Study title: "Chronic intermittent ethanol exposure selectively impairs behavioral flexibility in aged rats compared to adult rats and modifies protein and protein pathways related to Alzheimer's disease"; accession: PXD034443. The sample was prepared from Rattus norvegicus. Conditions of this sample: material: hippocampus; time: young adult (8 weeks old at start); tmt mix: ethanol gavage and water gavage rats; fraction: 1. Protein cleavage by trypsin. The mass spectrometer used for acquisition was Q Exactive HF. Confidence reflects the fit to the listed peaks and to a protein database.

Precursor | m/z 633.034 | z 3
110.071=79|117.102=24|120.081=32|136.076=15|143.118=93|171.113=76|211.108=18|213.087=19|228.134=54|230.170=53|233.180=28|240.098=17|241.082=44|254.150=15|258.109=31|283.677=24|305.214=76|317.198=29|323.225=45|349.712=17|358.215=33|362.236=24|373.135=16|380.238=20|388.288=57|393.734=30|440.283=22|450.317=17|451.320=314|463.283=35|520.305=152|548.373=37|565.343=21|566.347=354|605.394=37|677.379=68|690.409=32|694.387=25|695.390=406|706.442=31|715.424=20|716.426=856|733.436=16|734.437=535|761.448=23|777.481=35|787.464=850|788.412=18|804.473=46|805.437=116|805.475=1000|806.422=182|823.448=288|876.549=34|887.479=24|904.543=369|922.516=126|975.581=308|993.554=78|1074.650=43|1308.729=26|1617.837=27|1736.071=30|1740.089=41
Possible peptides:
1. (tmtpro)-GTGLTAVAVQEDK(tmtpro) 0.99
Modifications: a TMTpro tag on the N-terminus and a TMTpro tag on K13; Molecular formula: C70[13C]14H143N17[15N]4O27; Explained intensity: 87%; Bond coverage: 11 of 12; Precursor neutral mass: 1896.080 Da
Annotation: {"internal-GL-CO": 143.118, "internal-GL": 171.113, "internal-VQ": 228.134, "internal-QE-H2O": 240.098, "internal-QE": 258.109, "y2++": 283.677, "intact tag": 305.214, "b1+": 362.236, "internal-QED": 373.135, "y1+": 451.320, "b2+": 463.283, "b3+": 520.305, "y2+": 566.347, "y3-H2O+": 677.379, "y3+": 695.390, "a5+": 706.442, "b5-H2O+": 716.426, "b5+": 734.437, "a6+": 777.481, "b6-H2O+": 787.464, "y4-H2O+": 805.437, "b6+": 805.475, "y4-NH3+": 806.422, "y4+": 823.448, "a7+": 876.549, "b7+": 904.543, "y5+": 922.516, "b8+": 975.581, "y6+": 993.554, "b9+": 1074.650}